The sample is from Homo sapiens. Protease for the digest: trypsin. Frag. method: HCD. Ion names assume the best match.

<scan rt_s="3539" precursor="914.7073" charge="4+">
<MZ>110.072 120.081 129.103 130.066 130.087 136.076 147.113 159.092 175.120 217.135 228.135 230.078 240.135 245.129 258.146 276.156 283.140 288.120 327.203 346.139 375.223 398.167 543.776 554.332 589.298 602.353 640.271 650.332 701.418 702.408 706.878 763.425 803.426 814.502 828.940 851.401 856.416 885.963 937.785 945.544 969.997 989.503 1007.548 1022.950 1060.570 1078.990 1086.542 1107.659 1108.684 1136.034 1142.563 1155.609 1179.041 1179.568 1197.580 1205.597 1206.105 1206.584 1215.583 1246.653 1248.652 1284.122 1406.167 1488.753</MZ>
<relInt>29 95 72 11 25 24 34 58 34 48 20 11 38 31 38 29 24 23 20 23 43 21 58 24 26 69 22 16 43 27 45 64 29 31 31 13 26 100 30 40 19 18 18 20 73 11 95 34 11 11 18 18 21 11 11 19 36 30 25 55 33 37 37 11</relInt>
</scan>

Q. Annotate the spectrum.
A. 147.113 is y1; 276.156 is y2; 375.223 is y3; 602.353 is y5; 701.418 is y6; 814.502 is y7; 945.544 is y8; 1060.570 is y9; 1246.653 is y10; 1488.753 is y13; 258.146 is b2; 650.332 is b11++; 706.878 is b12++; 763.425 is b13++; 828.940 is b14++; 885.963 is b15++; 969.997 is b17++; 1205.597 is b22++; 129.103 is y1-H2O; 130.087 is y1-NH3; 130.066 is y2-NH3++; 240.135 is b2-H2O; 327.203 is a3; 217.135 is internal LM-CO; 228.135 is internal VQ; 230.078 is internal ND; 245.129 is internal LM; 283.140 is internal NPA; 398.167 is internal PAND; 120.081 is F immonium; 159.092 is W immonium; 1206.105 is b22++ isotope

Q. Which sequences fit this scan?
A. KEPEDGRLVQFLLMNPANDGGQWDMLVNIVEK [0.99]

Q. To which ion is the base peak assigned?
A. m/z 885.963 is due to b15++, that is, the first 15 residues (KEPEDGRLVQFLLMN), charge 2+.

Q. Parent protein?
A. Bleomycin hydrolase (BLMH, Q13867), residues 125 to 156.

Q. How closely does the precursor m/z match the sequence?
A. Theoretical m/z = 914.7116, thus error = -4.7 ppm.

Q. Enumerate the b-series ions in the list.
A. b2, b11, b12, b13, b14, b15, b17 and b22.